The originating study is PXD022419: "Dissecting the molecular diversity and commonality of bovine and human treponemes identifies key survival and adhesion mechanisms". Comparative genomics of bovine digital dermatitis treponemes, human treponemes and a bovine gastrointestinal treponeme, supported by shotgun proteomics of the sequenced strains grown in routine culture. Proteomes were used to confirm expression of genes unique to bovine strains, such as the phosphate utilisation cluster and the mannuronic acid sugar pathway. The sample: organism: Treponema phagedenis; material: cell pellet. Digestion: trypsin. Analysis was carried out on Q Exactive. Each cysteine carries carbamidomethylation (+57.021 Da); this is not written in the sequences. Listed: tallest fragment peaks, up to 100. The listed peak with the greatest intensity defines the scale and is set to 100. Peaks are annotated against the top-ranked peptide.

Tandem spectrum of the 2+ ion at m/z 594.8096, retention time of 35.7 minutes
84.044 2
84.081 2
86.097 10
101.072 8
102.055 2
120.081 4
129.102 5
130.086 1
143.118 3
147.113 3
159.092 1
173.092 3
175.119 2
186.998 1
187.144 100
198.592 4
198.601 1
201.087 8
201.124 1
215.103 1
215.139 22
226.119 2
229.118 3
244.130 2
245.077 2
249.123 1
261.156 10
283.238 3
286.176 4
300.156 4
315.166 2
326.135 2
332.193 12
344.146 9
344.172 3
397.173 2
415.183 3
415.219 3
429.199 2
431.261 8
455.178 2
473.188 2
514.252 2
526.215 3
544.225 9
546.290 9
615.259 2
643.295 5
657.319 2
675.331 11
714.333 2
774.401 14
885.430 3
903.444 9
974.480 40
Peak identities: [(147.113, "y1 +K"), (261.156, "y2 +N"), (332.193, "y3 +A"), (431.261, "y4 +V"), (546.290, "y5 +D"), (675.331, "y6 +E"), (774.401, "y7 +V"), (903.444, "y8 +E"), (974.480, "y9 +A"), (215.139, "b2 +TI"), (286.176, "b3 +A"), (415.219, "b4 +E"), (129.102, "y1-H2O"), (130.086, "y1-NH3"), (244.130, "y2-NH3"), (315.166, "y3-NH3"), (657.319, "y6-H2O"), (885.430, "y8-H2O"), (187.144, "a2"), (173.092, "internal-AE-CO"), (201.087, "internal-AE"), (201.124, "internal-EV-CO"), (215.103, "internal-DV"), (229.118, "internal-EV"), (245.077, "internal-ED"), (300.156, "internal-AEV"), (326.135, "internal-VED-H2O"), (344.146, "internal-VED"), (415.183, "internal-EDVA"), (429.199, "internal-AEVE"), (473.188, "internal-EVED"), (84.044, "imm E-H2O"), (84.081, "imm K-NH3"), (86.097, "imm L/I"), (102.055, "imm E")]
Likeliest peptide: TIAEVEDVANK (prob. 99%)
Elemental formula: C50H85N13O20 | Calculated mass: 1187.6034 Da | Mass error: +1.1 ppm | Explained intensity: 84% | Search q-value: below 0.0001 | Precursor neutral mass: 1187.605 Da